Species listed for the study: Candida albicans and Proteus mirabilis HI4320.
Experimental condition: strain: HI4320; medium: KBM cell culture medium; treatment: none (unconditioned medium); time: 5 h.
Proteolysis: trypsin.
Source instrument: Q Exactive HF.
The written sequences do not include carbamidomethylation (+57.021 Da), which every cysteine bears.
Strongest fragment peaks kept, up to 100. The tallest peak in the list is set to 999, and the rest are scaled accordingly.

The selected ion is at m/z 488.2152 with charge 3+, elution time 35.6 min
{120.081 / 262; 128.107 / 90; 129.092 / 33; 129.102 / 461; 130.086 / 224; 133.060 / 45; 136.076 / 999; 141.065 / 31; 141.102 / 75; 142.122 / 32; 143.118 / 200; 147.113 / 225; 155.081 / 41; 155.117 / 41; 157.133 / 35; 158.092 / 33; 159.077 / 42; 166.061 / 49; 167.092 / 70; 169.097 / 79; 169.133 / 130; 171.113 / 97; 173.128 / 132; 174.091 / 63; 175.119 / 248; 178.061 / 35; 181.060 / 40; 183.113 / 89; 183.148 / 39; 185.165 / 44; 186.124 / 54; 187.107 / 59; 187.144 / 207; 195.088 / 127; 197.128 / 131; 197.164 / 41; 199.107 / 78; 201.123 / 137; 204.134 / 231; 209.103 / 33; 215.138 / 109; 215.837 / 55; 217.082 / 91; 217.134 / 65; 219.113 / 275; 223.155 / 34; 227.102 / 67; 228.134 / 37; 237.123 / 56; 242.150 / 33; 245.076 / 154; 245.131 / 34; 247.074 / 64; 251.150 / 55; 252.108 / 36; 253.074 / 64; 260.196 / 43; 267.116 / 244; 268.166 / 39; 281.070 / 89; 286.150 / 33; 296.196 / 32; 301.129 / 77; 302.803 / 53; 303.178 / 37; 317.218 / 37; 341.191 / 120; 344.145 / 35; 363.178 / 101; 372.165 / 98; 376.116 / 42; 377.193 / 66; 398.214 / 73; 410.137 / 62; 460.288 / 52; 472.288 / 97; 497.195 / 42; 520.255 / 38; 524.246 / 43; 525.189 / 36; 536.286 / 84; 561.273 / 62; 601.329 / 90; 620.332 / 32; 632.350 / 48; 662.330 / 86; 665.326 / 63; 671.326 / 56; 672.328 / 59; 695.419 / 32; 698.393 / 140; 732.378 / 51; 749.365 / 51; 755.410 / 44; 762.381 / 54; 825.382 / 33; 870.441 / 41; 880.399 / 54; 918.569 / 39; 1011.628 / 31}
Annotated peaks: y1 (147.113) | y2 (204.134) | y3 (341.191) | y4 (398.214) | y5 (561.273) | y6 (662.330) | y7 (825.382) | b3 (410.137) | y1-H2O (129.102) | y1-NH3 (130.086) | y2-H2O (186.124) | y2-NH3 (187.107) | a2 (267.116) | GHG internal (252.108) | DEV internal (344.145) | MDE internal (376.116) | Imm-Y (136.076)
Peptide candidates:
1. YMDEVYTYGHGK (confidence 0.99)
Chemical formula: C66H91N15O21S | Calculated mass: 1461.6235 Da | Matched intensity: 34% | Backbone bonds with an ion: 8 of 11 | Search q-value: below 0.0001 | Order not fixed by the main ion series: Y1-D3, E4-V5